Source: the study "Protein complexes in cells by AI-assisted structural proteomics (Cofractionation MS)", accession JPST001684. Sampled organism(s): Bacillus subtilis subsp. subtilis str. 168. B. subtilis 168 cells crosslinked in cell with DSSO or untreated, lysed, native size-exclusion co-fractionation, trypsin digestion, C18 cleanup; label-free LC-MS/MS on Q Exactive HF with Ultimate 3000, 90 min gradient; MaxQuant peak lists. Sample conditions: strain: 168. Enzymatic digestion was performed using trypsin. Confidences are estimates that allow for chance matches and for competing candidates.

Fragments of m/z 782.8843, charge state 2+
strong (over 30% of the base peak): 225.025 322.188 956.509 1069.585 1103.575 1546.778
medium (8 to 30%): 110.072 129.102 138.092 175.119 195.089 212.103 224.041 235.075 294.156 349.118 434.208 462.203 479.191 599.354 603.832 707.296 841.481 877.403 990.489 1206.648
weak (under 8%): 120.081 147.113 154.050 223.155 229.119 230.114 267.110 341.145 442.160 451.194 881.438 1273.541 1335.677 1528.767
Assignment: SM[Oxidation]NIILEDTAQGTR
ID confidence: 0.90
Error: -1.4 ppm
Share of listed intensity explained: 22%
Protein match: Cysteine--tRNA ligase (cysS, Q06752)
Identified fragments: {"175.119": "y1", "877.403": "y8", "990.489": "y9", "1103.575": "y10", "235.075": "b2", "349.118": "b3", "462.203": "b4", "434.208": "a4"}